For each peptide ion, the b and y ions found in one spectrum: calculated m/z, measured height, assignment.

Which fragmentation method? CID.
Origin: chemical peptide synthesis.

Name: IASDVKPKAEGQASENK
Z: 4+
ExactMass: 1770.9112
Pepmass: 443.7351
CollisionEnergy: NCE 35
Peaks
[1158.5750, 0.1] (y11)
[1096.5997, 0.1] (b11)
[933.4272, 0.4] (y9)
[910.5356, 0.1] (b9)
[862.3901, 0.1] (y8)
[839.4985, 0.2] (b8)
[813.4101, 0.1] (b16^2)
[794.4023, 0.1] (y15^2)
[756.3887, 0.6] (b15^2)
[750.8863, 0.3] (y14^2)
[733.3475, 0.8] (y7)
[711.4036, 0.1] (b7)
[693.3728, 0.5] (y13^2)
[691.8674, 1.1] (b14^2)
[676.3260, 0.4] (y6)
[648.3513, 3.7] (b13^2)
[643.8386, 0.9] (y12^2)
[614.3508, 1.2] (b6)
[612.8328, 5.8] (b12^2)
[579.7911, 30.4] (y11^2)
[548.2675, 41.1] (y5)
[542.6092, 1.0] (b16^3)
[531.2647, 2.4] (y10^2)
[504.5948, 0.7] (b15^3)
[500.9266, 1.9] (y14^3)
[486.2558, 2.2] (b5)
[477.2303, 11.8] (y4)
[467.2173, 0.5] (y9^2)
[462.5843, 100.0] (y13^3)
[455.7715, 1.0] (b9^2)
[432.5700, 4.7] (b13^3)
[431.6987, 0.9] (y8^2)
[429.5615, 1.3] (y12^3)
[420.2529, 1.6] (b8^2)
[408.8909, 7.5] (b12^3)
[390.1983, 2.2] (y3)
[387.1874, 28.2] (b4)
[386.8632, 0.4] (y11^3)
[367.1774, 0.4] (y7^2)
[366.2047, 0.4] (b11^3)
[356.2054, 0.2] (b7^2)
[354.5122, 0.1] (y10^3)
[338.6667, 0.4] (y6^2)
[307.6790, 2.0] (b6^2)
[280.5044, 0.2] (b8^3)
[274.6374, 2.7] (y5^2)
[272.1605, 0.9] (b3)
[261.1557, 7.2] (y2)
[239.1188, 0.8] (y4^2)
[185.1284, 12.0] (b2)
[147.1128, 0.3] (y1)
[131.0815, 0.1] (y2^2)
$$$$

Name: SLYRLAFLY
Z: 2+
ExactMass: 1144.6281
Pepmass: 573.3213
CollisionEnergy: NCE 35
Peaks
[1058.6033, 0.1] (y8)
[964.5615, 100.0] (b8)
[945.5193, 21.3] (y7)
[851.4774, 66.8] (b7)
[782.4559, 4.6] (y6)
[704.4090, 90.5] (b6)
[633.3719, 8.2] (b5)
[626.3548, 4.5] (y5)
[529.8053, 0.5] (y8^2)
[520.2878, 8.5] (b4)
[513.2708, 4.1] (y4)
[482.7844, 71.7] (b8^2)
[442.2336, 46.3] (y3)
[426.2423, 12.5] (b7^2)
[364.1867, 1.1] (b3)
[295.1652, 31.8] (y2)
[260.6476, 0.3] (b4^2)
[201.1234, 3.4] (b2)
[182.0812, 24.0] (y1)
$$$$

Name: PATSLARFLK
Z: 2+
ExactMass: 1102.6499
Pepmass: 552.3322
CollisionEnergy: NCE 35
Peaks
[1006.6044, 20.9] (y9)
[957.5516, 100.0] (b9)
[935.5673, 68.6] (y8)
[844.4676, 26.3] (b8)
[834.5196, 48.7] (y7)
[747.4875, 26.2] (y6)
[697.3992, 22.7] (b7)
[634.4035, 61.2] (y5)
[563.3664, 22.1] (y4)
[541.2980, 10.5] (b6)
[503.8058, 40.5] (y9^2)
[479.2794, 36.3] (b9^2)
[470.2609, 21.7] (b5)
[468.2873, 86.3] (y8^2)
[422.7374, 33.0] (b8^2)
[417.7634, 3.9] (y7^2)
[407.2653, 14.4] (y3)
[374.2474, 4.5] (y6^2)
[357.1768, 7.0] (b4)
[349.2032, 8.9] (b7^2)
[270.1448, 16.5] (b3)
[260.1969, 9.7] (y2)
[169.0972, 13.8] (b2)
$$$$

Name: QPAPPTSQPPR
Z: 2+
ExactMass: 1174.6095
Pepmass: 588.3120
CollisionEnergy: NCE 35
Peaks
[1047.5582, 0.5] (y10)
[1001.5051, 0.2] (b10)
[950.5054, 7.2] (y9)
[904.4523, 0.1] (b9)
[879.4683, 11.2] (y8)
[807.3995, 0.7] (b8)
[782.4155, 14.3] (y7)
[685.3628, 3.3] (y6)
[679.3409, 1.2] (b7)
[592.3090, 0.1] (b6)
[584.3151, 4.0] (y5)
[497.2831, 10.0] (y4)
[491.2613, 0.3] (b5)
[475.7563, 24.4] (y9^2)
[440.2378, 100.0] (y8^2)
[394.2085, 0.8] (b4)
[391.7114, 2.4] (y7^2)
[369.2245, 90.6] (y3)
[343.1850, 0.4] (y6^2)
[297.1557, 3.3] (b3)
[272.1717, 2.9] (y2)
[226.1186, 1.7] (b2)
[175.1190, 2.0] (y1)
$$$$

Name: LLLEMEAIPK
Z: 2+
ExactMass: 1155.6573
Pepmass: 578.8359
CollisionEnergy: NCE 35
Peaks
[1043.5806, 1.7] (y9)
[1010.5591, 4.2] (b9)
[930.4965, 37.7] (y8)
[913.5063, 100.0] (b8)
[817.4124, 19.9] (y7)
[800.4222, 29.1] (b7)
[729.3851, 3.8] (b6)
[688.3698, 11.8] (y6)
[600.3425, 2.3] (b5)
[557.3293, 13.9] (y5)
[522.2939, 8.0] (y9^2)
[469.3021, 6.0] (b4)
[465.7519, 11.1] (y8^2)
[428.2867, 7.6] (y4)
[409.2098, 3.0] (y7^2)
[357.2496, 15.4] (y3)
[340.2595, 6.8] (b3)
[279.1683, 2.6] (y5^2)
[244.1656, 66.8] (y2)
[227.1754, 38.3] (b2)
$$$$

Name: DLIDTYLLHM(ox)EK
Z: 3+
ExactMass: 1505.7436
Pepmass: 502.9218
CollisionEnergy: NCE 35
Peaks
[1278.6399, 0.1] (y10)
[1050.5288, 0.2] (y8)
[949.4811, 0.1] (y7)
[947.5084, 0.2] (b8)
[834.4244, 0.3] (b7)
[786.4178, 0.2] (y6)
[721.3403, 0.9] (b6)
[696.3656, 5.4] (y11^2)
[680.8263, 0.7] (b11^2)
[673.3338, 0.6] (y5)
[639.8235, 100.0] (y10^2)
[616.3050, 1.2] (b10^2)
[583.2816, 36.6] (y9^2)
[560.2497, 0.6] (y4)
[558.2770, 0.6] (b5)
[525.7681, 2.0] (y8^2)
[475.2442, 9.9] (y7^2)
[457.2293, 2.0] (b4)
[423.1908, 1.8] (y3)
[393.7126, 1.0] (y6^2)
[342.2024, 3.7] (b3)
[337.1705, 0.4] (y5^2)
[280.6285, 0.2] (y4^2)
[276.1554, 0.4] (y2)
[229.1183, 12.3] (b2)
[212.0990, 0.4] (y3^2)
[147.1128, 0.4] (y1)
$$$$

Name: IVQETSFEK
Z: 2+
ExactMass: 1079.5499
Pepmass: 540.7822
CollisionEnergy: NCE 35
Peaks
[967.4731, 4.9] (y8)
[934.4517, 3.4] (b8)
[868.4047, 100.0] (y7)
[805.4091, 0.9] (b7)
[740.3461, 30.5] (y6)
[658.3406, 1.5] (b6)
[611.3035, 12.0] (y5)
[571.3086, 4.1] (b5)
[510.2558, 10.0] (y4)
[484.2402, 6.8] (y8^2)
[470.2609, 5.5] (b4)
[434.7060, 43.7] (y7^2)
[423.2238, 4.6] (y3)
[341.2183, 10.4] (b3)
[306.1554, 0.3] (y5^2)
[276.1554, 1.6] (y2)
[213.1598, 22.0] (b2)
$$$$

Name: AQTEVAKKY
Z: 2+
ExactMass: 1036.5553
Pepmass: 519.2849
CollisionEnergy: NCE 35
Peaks
[856.4887, 36.3] (b8)
[838.4669, 28.4] (y7)
[737.4192, 1.4] (y6)
[728.3937, 21.7] (b7)
[608.3766, 0.1] (y5)
[600.2988, 1.6] (b6)
[529.2617, 0.9] (b5)
[509.3082, 0.4] (y4)
[438.2711, 18.4] (y3)
[430.1932, 2.4] (b4)
[428.7480, 100.0] (b8^2)
[419.7371, 16.1] (y7^2)
[369.2133, 2.3] (y6^2)
[310.1761, 20.1] (y2)
[301.1506, 2.2] (b3)
[255.1577, 1.0] (y4^2)
[200.1030, 1.3] (b2)
[182.0812, 39.3] (y1)
$$$$

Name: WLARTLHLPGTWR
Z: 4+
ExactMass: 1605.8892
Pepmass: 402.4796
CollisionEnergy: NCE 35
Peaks
[878.4995, 1.0] (b7)
[741.4406, 0.8] (b6)
[729.4042, 0.4] (y6)
[654.3702, 0.1] (y11^2)
[628.3566, 0.4] (b5)
[623.8564, 0.3] (b11^2)
[616.3202, 30.8] (y5)
[573.3326, 2.7] (b10^2)
[544.8218, 1.3] (b9^2)
[540.8011, 0.8] (y9^2)
[527.3089, 0.2] (b4)
[519.2674, 7.1] (y4)
[496.2954, 34.7] (b8^2)
[490.2773, 1.1] (y8^2)
[474.2773, 58.1] (y12^3)
[462.2459, 4.3] (y3)
[439.7534, 20.7] (b7^2)
[436.5826, 26.4] (y11^3)
[433.7352, 0.8] (y7^2)
[416.2400, 1.0] (b11^3)
[412.9035, 0.9] (y10^3)
[371.2239, 1.0] (b6^2)
[371.2078, 1.0] (b3)
[365.2057, 11.9] (y6^2)
[363.5503, 0.8] (b9^3)
[361.1983, 3.8] (y2)
[331.1994, 6.1] (b8^3)
[327.1873, 0.8] (y8^3)
[308.6637, 100.0] (y5^2)
[300.1707, 22.6] (b2)
[293.5047, 1.2] (b7^3)
[289.4926, 1.2] (y7^3)
[264.1581, 0.5] (b4^2)
[260.1373, 0.8] (y4^2)
[231.6266, 1.1] (y3^2)
[181.1028, 0.1] (y2^2)
[175.1190, 3.7] (y1)
$$$$

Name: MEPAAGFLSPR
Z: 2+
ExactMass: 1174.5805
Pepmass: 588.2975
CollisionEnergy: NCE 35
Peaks
[1044.5472, 0.2] (y10)
[1001.4761, 0.6] (b10)
[915.5047, 23.8] (y9)
[904.4233, 3.0] (b9)
[818.4519, 2.5] (y8)
[817.3913, 5.7] (b8)
[747.4148, 4.3] (y7)
[704.3073, 2.5] (b7)
[676.3777, 8.3] (y6)
[619.3562, 1.8] (y5)
[557.2388, 5.2] (b6)
[522.7773, 1.0] (y10^2)
[500.2173, 5.7] (b5)
[472.2878, 3.2] (y4)
[458.2560, 100.0] (y9^2)
[429.1802, 1.2] (b4)
[374.2110, 0.2] (y7^2)
[359.2037, 6.7] (y3)
[358.1431, 2.3] (b3)
[310.1818, 0.2] (y5^2)
[272.1717, 2.6] (y2)
[261.0904, 6.8] (b2)
[175.1190, 0.3] (y1)
$$$$